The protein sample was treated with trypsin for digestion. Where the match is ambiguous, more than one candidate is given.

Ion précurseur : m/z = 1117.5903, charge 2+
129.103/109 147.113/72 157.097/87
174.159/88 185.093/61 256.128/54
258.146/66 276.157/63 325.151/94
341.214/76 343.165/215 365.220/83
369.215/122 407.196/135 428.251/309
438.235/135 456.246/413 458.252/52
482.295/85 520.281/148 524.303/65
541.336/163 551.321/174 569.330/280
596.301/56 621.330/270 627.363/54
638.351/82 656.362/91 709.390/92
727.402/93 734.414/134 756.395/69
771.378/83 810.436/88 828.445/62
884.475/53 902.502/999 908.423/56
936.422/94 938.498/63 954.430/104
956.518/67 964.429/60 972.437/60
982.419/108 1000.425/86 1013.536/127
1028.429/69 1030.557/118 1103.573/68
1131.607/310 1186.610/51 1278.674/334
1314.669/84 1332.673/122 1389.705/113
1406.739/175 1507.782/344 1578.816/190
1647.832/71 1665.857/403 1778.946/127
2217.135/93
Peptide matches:
1. SPTGLLSATQFTQPALTLMEK, high, 99%
Modified residues: none
Chemical formula: C99H164N24O32S
Mass error: -0.2 ppm
Intensity explained: 84%
Backbone bonds with an ion: 17 of 20
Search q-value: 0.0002
Neutral mass: 2233.166 Da
Order not shown by the fragments: S1-P2, T3-G4, P14-A15
Annotated peaks: 129.103 y(1)-H2O, 147.113 y(1), 157.097 a(2), 185.093 b(2), 256.128 int. PTG, 258.146 a(3), 276.157 y(2), 325.151 b(4)-H2O, 343.165 b(4), 369.215 int. PTGL, 407.196 y(3), 428.251 a(5), 438.235 b(5)-H2O, 456.246 b(5), 482.295 int. PTGLL, 520.281 y(4), 541.336 a(6), 551.321 b(6)-H2O, 569.330 b(6), 621.330 y(5), 638.351 b(7)-H2O, 656.362 b(7), 709.390 b(8)-H2O, 727.402 b(8), 734.414 y(6), 810.436 b(9)-H2O, 828.445 b(9), 902.502 y(8), 938.498 b(10)-H2O, 956.518 b(10), 1013.536 y(9)-NH3, 1030.557 y(9), 1103.573 b(11), 1131.607 y(10), 1186.610 b(12)-H2O, 1278.674 y(11), 1314.669 b(13)-H2O, 1332.673 b(13), 1389.705 y(12)-NH3, 1406.739 y(12), 1507.782 y(13), 1578.816 y(14), 1647.832 y(15)-H2O, 1665.857 y(15), 1778.946 y(16)